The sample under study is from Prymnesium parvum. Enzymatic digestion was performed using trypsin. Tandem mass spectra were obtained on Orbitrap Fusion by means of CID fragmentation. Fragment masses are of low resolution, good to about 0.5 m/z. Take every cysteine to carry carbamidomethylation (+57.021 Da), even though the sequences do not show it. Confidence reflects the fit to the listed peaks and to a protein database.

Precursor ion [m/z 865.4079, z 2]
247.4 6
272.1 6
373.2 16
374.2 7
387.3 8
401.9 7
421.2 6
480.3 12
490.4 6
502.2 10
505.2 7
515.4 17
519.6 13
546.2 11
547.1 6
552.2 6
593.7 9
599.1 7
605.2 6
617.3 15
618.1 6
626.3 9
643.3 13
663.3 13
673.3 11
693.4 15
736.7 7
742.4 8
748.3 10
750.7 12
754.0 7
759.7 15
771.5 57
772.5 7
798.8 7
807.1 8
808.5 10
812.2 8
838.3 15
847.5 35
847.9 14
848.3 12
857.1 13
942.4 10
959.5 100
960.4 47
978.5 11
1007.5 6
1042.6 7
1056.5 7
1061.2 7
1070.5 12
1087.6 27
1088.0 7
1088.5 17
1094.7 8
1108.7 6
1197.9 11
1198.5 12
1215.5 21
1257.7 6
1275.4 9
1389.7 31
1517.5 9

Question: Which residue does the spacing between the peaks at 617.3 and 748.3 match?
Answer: The residue matching the gap of 131.0 is methionine (M), residue mass 131.0.

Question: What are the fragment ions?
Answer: y3 +PTR 373.2, y4 +E 502.2, y5 +D 617.3, y6 +M 748.3, y8 +PN 959.5, y8 2+ 480.3, y9 +Q 1087.6, y10 +Q 1215.5, y12 +SS 1389.7, y13 2+ +Q 759.7, b5 515.4, b6 +Q 643.3, b7 +Q 771.5, y8-NH3 942.4, y9-NH3 1070.5, y10-NH3 1198.5, y14-H2O 2+ 807.1, b6-NH3 626.3, y5 isotope 618.1, b7 isotope 772.5, y8 isotope 960.4

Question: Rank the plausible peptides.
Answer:
- VLQSSQQPNMDEPTR, near certain, 99%

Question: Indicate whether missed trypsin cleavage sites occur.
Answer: No missed sites.

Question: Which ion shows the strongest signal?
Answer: The peak at m/z 959.5 is assigned to y8, which represents the last 8 residues (PNMDEPTR), charge 1+.

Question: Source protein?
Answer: Nucleoporin Nup133/Nup155-like C-terminal domain-containing protein (AB1Y20_014887, A0AB34JWT0), residues 121 to 135.

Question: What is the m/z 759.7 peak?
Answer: Ion: y13 2+. m/z: 759.7. Corresponds to the last 13 residues (QSSQQPNMDEPTR), charge 2+.